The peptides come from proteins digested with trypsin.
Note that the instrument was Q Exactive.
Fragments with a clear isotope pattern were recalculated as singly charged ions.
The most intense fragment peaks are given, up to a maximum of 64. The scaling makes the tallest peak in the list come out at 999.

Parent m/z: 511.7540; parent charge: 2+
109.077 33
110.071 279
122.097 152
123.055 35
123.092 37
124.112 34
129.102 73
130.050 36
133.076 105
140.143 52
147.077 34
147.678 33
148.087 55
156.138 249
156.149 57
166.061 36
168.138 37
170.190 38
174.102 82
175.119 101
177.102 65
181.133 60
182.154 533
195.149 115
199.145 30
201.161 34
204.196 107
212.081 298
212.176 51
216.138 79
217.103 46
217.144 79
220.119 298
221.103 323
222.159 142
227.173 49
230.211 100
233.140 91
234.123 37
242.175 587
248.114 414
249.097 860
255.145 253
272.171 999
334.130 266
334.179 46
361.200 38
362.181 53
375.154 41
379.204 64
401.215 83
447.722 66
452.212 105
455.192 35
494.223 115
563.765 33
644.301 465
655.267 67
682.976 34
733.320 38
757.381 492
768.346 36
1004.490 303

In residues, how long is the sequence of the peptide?
Peptide length = 8 residues.

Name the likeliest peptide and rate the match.
QHINEEPR
Match probability: 98%

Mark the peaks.
- 110.071: H immonium
- 175.119: y1
- 248.114: b2-H2O
- 249.097: b2-NH3
- 255.145: y2-NH3
- 272.171: y2
- 361.200: b3-H2O
- 362.181: b3-NH3
- 379.204: b3
- 401.215: y3
- 447.722: y7++
- 644.301: y5
- 733.320: b6-H2O
- 757.381: y6

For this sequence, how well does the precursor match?
The mass error is -0.6 ppm, as the calculated m/z is 511.7543.

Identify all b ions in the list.
b3.

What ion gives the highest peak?
The peak at m/z 272.171 is assigned to y2, which represents the last 2 residues (PR), charge 1+.

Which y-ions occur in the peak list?
y1, y2, y3, y5, y6 and y7.